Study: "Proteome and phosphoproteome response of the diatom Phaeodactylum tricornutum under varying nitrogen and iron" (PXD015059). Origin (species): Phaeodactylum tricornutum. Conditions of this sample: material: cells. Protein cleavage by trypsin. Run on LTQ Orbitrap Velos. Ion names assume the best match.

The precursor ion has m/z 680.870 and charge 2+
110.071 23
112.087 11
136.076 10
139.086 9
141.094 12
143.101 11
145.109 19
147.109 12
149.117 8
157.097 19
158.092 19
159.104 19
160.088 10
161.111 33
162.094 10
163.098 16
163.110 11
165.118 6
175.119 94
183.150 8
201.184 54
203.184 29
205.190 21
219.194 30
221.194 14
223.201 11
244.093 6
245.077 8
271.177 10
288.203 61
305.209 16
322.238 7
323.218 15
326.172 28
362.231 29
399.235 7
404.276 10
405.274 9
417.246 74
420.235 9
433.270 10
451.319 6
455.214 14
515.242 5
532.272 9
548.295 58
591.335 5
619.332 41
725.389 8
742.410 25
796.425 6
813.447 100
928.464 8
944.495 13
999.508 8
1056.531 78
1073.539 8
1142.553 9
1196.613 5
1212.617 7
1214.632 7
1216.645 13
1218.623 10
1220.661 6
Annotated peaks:
immonium R-NH3: 112.09
y1-NH3: 158.09
y1: 175.12
internal DE: 245.08
y2-NH3: 271.18
y2: 288.20
internal PLD: 326.17
b1: 362.23
y3-H2O: 399.24
a2: 405.27
y3: 417.25
b2: 433.27
internal PLDE: 455.21
y4-NH3: 515.24
y4: 532.27
b3: 548.30
a4: 591.34
b4: 619.33
y6-NH3: 725.39
y6: 742.41
y7-NH3: 796.43
y7: 813.45
y8: 928.46
b7: 944.50
y9: 999.51
b8: 1073.54
Proposed sequence: (+304.21)-GADAPLDELR
ID confidence: confident, 99%
Molecular formula: C51[13C]7H97N16[15N]O20
Backbone bonds with an ion: 8 of 9
Precursor neutral mass: 1359.725 Da
Residues the ladder does not order: P5-L6